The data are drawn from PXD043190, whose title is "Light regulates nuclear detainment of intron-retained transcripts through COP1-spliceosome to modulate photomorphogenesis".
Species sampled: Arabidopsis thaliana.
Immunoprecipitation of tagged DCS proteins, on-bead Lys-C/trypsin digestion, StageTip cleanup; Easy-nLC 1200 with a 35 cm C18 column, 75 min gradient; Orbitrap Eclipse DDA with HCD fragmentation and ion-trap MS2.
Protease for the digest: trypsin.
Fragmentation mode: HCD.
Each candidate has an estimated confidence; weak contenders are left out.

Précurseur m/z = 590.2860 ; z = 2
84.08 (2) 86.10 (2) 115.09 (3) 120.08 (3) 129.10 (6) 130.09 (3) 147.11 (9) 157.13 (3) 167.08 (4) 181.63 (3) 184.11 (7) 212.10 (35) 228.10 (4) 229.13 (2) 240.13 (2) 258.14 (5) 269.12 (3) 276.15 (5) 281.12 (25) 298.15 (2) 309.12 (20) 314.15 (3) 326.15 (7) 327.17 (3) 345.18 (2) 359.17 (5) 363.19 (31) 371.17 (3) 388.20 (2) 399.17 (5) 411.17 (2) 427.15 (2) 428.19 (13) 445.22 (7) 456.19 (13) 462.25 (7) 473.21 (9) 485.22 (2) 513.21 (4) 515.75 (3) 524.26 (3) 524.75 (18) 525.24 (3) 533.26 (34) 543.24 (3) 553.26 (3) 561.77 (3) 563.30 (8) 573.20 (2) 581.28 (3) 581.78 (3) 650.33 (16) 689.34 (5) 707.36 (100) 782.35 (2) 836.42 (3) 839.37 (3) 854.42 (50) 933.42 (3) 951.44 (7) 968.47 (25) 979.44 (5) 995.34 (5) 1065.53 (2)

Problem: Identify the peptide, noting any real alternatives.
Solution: GGPNFGSTVSEK
Probability: 0.99

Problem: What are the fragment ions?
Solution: y1 = 147.11; y2 = 276.15; y3 = 363.19; y4 = 462.25; y5 = 563.30; y6 = 650.33; y7 = 707.36; y8 = 854.42; y9 = 968.47; y10^2+ = 533.26; y11^2+ = 561.77; b3 = 212.10; b4 = 326.15; b5 = 473.21; y1-H2O = 129.10; y1-NH3 = 130.09; y2-H2O = 258.14; y3-H2O = 345.18; y7-H2O = 689.34; y8-H2O = 836.42; y9-NH3 = 951.44; y10-H2O^2+ = 524.26; y10-NH3^2+ = 524.75; y11-NH3^2+ = 553.26; b4-NH3 = 309.12; b5-NH3 = 456.19; b6-NH3 = 513.21; a3 = 184.11; a4 = 298.15; a5 = 445.22; parent-H2O^2+ = 581.28; parent-NH3^2+ = 581.78; GPN internal = 269.12; PNF internal = 359.17; imm. K-NH3 = 84.08; imm. F = 120.08

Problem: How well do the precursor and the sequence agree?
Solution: Referenced to the computed m/z of 590.2857, the error is +0.6 ppm.

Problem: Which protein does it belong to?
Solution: NADH dehydrogenase [ubiquinone] 1 alpha subcomplex subunit 9, mitochondrial (At2g20360, Q9SK66), residues 384 to 395.

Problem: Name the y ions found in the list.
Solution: y1, y2, y3, y4, y5, y6, y7, y8, y9, y10 and y11.

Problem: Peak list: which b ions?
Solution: b3, b4 and b5.